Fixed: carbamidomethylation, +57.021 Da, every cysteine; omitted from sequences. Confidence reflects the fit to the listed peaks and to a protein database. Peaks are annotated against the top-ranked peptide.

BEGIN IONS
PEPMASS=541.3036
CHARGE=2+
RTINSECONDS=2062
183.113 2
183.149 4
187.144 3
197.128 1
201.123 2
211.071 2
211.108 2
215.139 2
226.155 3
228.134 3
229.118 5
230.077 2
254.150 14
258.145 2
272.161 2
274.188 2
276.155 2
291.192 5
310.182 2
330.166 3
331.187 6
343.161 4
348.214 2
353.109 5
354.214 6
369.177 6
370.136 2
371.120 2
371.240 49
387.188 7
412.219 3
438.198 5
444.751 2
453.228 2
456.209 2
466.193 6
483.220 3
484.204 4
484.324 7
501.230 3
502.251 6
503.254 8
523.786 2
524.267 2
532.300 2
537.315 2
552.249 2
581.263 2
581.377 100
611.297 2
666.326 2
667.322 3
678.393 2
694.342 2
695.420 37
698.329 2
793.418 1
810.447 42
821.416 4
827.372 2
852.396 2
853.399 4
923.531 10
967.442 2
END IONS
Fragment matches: 187.14 = int(TL-CO), 197.13 = int(PV), 201.12 = int(LD-CO), 215.14 = int(TL), 229.12 = int(LD), 230.08 = int(DN), 254.15 = b(3)-H2O, 272.16 = b(3), 274.19 = y(2), 291.19 = y(5)++, 330.17 = int(TLD), 343.16 = int(LDN), 348.21 = y(6)++, 354.21 = y(3)-NH3, 369.18 = b(4)-H2O, 371.24 = y(3), 387.19 = b(4), 483.22 = b(5)-H2O, 484.20 = b(5)-NH3, 484.32 = y(4), 501.23 = b(5), 532.30 = prec-H2O++, 581.38 = y(5), 678.39 = y(6)-NH3, 694.34 = b(7)-NH3, 695.42 = y(6), 793.42 = y(7)-NH3, 810.45 = y(7), 923.53 = y(8)
Possible peptides:
- GTLDNPIPVR, near certain
Molecular formula: C47H80N14O15
Calculated mass: 1080.5928 Da
Error: -0.1 ppm
Explained intensity: 76%
Cleavages seen: 7 of 9
Species: Chaetomium thermophilum
Residues whose order the peaks leave open: G1-T2, V9-R10

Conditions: Sample origin: Thermochaetoides thermophila. Experimental condition: material: purified mitochondrial complex I. The protease used was trypsin. Mass spectrometer Orbitrap Fusion Lumos, fragmentation HCD.